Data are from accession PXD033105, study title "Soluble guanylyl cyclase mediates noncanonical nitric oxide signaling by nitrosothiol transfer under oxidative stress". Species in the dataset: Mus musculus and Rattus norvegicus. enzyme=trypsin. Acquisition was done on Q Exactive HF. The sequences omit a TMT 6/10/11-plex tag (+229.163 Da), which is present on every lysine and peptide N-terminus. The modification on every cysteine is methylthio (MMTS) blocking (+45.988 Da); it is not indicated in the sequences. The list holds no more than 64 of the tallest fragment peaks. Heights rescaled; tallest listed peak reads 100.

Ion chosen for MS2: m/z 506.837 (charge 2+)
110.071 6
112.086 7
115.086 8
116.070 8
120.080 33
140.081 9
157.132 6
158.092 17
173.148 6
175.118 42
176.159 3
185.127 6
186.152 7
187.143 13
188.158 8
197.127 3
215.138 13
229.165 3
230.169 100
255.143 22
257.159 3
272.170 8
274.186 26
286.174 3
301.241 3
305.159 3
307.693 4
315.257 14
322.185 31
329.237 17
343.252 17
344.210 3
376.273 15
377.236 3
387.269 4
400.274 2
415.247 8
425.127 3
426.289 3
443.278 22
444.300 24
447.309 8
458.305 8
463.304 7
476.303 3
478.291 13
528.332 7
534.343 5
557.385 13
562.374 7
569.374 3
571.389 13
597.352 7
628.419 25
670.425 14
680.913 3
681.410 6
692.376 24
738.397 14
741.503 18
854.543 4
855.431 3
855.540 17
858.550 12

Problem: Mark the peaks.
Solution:
ion	m/z
imm(R-NH3)	112.086
y1-NH3	158.092
y1	175.118
intact tag	230.169
y2-NH3	255.143
y2	272.170
internal TLA	286.174
a1	315.257
b1	343.252
b2-H2O	426.289
b2	444.300
b3	557.385
y5	569.374
b4	628.419
y6	670.425
b5	741.503

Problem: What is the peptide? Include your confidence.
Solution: {"ITLALPR": "probable"}

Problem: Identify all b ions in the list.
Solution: b1, b2, b3, b4 and b5.

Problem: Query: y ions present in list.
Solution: y1, y2, y5 and y6.